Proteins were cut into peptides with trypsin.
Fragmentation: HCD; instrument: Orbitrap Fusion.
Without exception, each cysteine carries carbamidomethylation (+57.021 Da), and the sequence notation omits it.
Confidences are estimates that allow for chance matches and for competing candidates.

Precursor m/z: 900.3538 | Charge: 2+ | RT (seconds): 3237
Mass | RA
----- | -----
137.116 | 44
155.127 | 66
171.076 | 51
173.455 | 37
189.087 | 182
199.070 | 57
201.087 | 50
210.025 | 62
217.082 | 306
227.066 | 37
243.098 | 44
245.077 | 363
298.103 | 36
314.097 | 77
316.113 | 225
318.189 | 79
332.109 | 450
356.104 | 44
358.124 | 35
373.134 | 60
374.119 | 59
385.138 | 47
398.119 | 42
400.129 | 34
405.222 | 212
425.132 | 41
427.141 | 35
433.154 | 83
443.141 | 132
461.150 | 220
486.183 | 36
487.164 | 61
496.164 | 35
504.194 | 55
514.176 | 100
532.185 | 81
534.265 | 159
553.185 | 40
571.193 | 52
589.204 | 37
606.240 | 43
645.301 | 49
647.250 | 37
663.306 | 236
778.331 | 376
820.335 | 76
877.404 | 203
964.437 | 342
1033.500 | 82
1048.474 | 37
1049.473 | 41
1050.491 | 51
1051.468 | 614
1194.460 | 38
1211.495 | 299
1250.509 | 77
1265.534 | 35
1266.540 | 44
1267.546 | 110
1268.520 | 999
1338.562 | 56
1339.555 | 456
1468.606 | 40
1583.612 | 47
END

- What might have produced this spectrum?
  SEDEAGCSSVDEESYK[Label:13C(6)15N(2)]
Confidence: firm

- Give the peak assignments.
  155.127,y1
318.189,y2
405.222,y3
534.265,y4
663.306,y5
778.331,y6
877.404,y7
964.437,y8
1051.468,y9
1211.495,y10
1268.520,y11
1339.555,y12
1468.606,y13
1583.612,y14
217.082,b2
332.109,b3
461.150,b4
532.185,b5
589.204,b6
137.116,y1-H2O
645.301,y5-H2O
1194.460,y10-NH3
1250.509,y11-H2O
199.070,b2-H2O
314.097,b3-H2O
443.141,b4-H2O
514.176,b5-H2O
571.193,b6-H2O
189.087,a2
433.154,a4
504.194,a5
201.087,internal-EA
227.066,internal-ED-H2O
245.077,internal-ED
298.103,internal-DEA-H2O
316.113,internal-DEA
373.134,internal-DEAG
374.119,internal-EDE

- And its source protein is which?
  Arginine/serine-rich coiled-coil protein 2 (RSRC2, Q7L4I2), residues 376 to 391.

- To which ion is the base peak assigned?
  m/z 1268.520: y11, the last 11 residues (GCSSVDEESYK), charge 1+.

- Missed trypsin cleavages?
  None present.

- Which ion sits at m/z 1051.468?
  The peak at m/z 1051.468 is the ion y9, which here means the last 9 residues (SSVDEESYK), charge 1+.